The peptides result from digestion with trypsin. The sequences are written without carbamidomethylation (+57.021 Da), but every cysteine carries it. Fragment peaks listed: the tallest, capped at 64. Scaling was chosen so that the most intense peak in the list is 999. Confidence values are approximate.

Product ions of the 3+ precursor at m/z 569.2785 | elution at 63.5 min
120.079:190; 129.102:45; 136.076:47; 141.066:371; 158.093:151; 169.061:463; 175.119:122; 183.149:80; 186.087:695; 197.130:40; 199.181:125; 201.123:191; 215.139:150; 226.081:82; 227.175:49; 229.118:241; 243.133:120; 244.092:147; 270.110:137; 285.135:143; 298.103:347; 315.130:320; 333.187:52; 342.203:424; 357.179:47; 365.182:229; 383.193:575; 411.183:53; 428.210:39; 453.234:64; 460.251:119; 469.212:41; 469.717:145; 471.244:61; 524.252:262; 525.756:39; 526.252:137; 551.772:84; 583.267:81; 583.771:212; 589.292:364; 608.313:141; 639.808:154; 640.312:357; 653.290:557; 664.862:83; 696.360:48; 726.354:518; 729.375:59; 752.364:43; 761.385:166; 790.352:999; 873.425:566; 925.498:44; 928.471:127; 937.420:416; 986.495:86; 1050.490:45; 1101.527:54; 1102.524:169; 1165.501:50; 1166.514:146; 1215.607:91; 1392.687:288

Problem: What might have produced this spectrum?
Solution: {"ANELLDIFHETM(ox)TR": "secure, 99%"}

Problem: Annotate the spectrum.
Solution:
ion	m/z
immonium F	120.079
a2+	158.093
b2-NH3+	169.061
y1+	175.119
b2+	186.087
int(LL-CO)	199.181
int(LD-CO)	201.123
int(EL-CO)	215.139
int(NE-H2O)	226.081
int(LL)	227.175
int(LD)	229.118
int(EL)	243.133
int(NE)	244.092
int(FH)	285.135
b3-NH3+	298.103
b3+	315.130
int(LLD)	342.203
int(NEL)	357.179
b4-NH3+	411.183
b4+	428.210
y4-CH4SO+	460.251
y7++	469.212
int(ELLD)	471.244
y4+	524.252
y8++	525.756
y9++	583.267
y5-CH4SO+	589.292
y10++	639.808
y5+	653.290
y11++	696.360
y6-CH4SO+	726.354
y12-NH3++	752.364
y6+	790.352
y7-CH4SO+	873.425
y7+	937.420
y8+	1050.490
y9-CH4SO+	1101.527

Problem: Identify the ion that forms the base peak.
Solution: m/z 790.352 = y6+; the last 6 residues (HETMTR), charge 1+.

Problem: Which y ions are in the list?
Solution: y1, y4, y5, y6, y7, y8, y9, y10 and y11.